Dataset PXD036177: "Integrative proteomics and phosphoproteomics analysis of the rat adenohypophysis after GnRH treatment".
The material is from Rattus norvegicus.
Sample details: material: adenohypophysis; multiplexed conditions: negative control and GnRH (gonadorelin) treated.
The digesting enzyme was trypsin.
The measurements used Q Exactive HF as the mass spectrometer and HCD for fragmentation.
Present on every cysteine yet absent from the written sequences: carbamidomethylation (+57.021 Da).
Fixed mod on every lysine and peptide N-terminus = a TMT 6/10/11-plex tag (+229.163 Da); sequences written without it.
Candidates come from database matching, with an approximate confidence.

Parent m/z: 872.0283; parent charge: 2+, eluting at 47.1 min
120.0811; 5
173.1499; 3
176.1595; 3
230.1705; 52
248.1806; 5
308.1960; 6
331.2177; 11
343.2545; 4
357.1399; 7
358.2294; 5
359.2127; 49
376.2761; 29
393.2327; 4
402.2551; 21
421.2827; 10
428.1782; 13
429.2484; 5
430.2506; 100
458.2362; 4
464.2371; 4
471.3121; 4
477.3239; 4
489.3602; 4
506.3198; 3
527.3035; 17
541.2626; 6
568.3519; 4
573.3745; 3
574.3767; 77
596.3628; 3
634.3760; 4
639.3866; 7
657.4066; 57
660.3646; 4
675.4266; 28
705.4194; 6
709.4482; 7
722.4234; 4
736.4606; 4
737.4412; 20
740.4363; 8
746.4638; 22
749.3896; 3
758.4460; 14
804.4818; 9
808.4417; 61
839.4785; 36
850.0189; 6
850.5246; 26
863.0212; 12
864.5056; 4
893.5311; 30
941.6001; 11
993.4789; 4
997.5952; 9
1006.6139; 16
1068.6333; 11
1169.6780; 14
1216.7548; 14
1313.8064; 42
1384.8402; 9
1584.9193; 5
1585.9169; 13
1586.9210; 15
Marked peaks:
  430.2506 b2
  574.3767 y3
  657.4066 y10++
  230.1705 tag ion
  359.2127 b1
  1313.8064 y10
  893.5311 y6
  376.2761 y1
  675.4266 y4
  850.5246 b6
  746.4638 y5
  402.2551 a2
  737.4412 b5
  527.3035 b3
  1006.6139 y7
  1216.7548 y9
  1169.6780 b9
  863.0212 p-H2O++
  331.2177 a1
  1068.6333 b8
  421.2827 int. PPII
  1384.8402 y11
  997.5952 b7
  709.4482 a5
  639.3866 int. PPIIFA
  308.1960 int. PPI
  120.0811 imm(F)
  568.3519 int. PPIIF
  477.3239 y2
Leading candidate: EAPPIIFATPTK (near certain)
PTMs: only the fixed ones | Molecular formula: C77[13C]8H137N15[15N]2O21 | Theoretical neutral mass: 1742.0384 Da | Precursor mass error: +2.1 ppm | Bonds covered: 10 of 11 | Precursor neutral mass: 1742.042 Da